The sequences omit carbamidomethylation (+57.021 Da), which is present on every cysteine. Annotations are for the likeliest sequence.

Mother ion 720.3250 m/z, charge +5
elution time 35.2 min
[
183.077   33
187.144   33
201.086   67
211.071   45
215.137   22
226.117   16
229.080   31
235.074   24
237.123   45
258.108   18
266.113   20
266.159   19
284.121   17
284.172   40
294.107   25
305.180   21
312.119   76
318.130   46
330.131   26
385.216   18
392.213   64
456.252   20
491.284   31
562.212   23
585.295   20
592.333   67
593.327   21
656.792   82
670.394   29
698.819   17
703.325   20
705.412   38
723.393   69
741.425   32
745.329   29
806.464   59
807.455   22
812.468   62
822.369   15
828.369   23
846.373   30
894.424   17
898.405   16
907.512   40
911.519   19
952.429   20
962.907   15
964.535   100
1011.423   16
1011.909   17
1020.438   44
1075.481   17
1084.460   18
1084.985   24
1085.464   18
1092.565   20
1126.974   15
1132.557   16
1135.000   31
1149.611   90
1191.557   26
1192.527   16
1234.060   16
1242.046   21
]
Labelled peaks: 201.086 = a2; 211.071 = b2-H2O; 229.080 = b2; 266.159 = y2-H2O; 284.172 = y2; 312.119 = b3-H2O; 330.131 = b3; 385.216 = y3; 456.252 = y4; 562.212 = b5-H2O; 585.295 = y5; 745.329 = y6; 828.369 = y20+++; 846.373 = y7; 898.405 = y14++; 962.907 = y15++; 1011.423 = y16-H2O++; 1011.909 = y16-NH3++; 1020.438 = y16++; 1075.481 = y17-H2O++; 1084.460 = y17++; 1135.000 = y18++; 1191.557 = y19++; 1192.527 = y10-H2O; 1242.046 = y20++
ID: [+26.0157]-DSTYSM[+15.9949]SSTLTLTKDEYERHNSYTCEATHK
Assignment confidence: good
Precursor mass error: +6.0 ppm | Share of listed intensity explained: 34% | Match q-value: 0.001 | Stretches of unproven order: D1-S2, Y4-L10, Y17-Y23, H29-K30

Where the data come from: Proteolysis was carried out with trypsin. Instrument and fragmentation method: Q Exactive, HCD.